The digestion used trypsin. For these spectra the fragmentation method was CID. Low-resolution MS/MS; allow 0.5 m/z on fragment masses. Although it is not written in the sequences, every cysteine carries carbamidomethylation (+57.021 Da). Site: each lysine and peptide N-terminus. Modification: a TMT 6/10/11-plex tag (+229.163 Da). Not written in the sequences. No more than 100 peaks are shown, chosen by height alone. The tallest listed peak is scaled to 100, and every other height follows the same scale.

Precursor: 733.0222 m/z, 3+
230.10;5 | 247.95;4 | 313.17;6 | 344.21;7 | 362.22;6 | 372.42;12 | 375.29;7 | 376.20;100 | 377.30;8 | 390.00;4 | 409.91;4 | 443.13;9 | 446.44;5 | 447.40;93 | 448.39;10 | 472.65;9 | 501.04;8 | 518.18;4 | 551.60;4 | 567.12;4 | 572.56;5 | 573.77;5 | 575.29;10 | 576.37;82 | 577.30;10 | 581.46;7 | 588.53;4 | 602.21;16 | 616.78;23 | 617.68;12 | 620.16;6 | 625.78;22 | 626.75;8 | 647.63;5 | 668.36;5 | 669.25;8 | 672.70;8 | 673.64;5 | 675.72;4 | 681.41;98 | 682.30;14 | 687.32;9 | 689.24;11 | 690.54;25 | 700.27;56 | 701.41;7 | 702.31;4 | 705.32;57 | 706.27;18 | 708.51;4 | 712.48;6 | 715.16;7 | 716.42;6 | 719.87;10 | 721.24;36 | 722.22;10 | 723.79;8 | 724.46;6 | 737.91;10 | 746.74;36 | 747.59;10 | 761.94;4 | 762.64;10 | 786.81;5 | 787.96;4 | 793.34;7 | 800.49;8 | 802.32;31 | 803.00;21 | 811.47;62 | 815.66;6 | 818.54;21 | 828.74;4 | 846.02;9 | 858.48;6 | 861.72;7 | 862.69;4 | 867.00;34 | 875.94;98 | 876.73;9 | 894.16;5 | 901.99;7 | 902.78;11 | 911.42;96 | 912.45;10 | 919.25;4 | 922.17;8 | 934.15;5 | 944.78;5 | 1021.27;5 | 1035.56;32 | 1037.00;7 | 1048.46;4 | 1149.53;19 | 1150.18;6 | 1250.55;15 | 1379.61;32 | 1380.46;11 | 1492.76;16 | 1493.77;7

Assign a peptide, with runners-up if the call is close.
EENCCLNTELEEAK
Chance of being right: 0.99

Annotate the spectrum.
376.20 = y1, 447.40 = y2, 576.37 = y3, 705.32 = y4, 818.54 = y5, 409.91 = y5^2, 602.21 = b3, 1035.56 = b6, 1149.53 = b7, 575.29 = b7^2, 1250.55 = b8, 625.78 = b8^2, 1379.61 = b9, 690.54 = b9^2, 1492.76 = b10, 746.74 = b10^2, 811.47 = b11^2, 875.94 = b12^2, 911.42 = b13^2, 687.32 = y4-H2O, 800.49 = y5-H2O, 616.78 = b8-H2O^2, 681.41 = b9-H2O^2, 737.91 = b10-H2O^2, 802.32 = b11-H2O^2, 867.00 = b12-H2O^2, 377.30 = y1 M+1, 448.39 = y2 M+1, 577.30 = y3 M+1, 706.27 = y4 M+1, 1380.46 = b9 M+1, 1493.77 = b10 M+1

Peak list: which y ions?
y1, y2, y3, y4 and y5.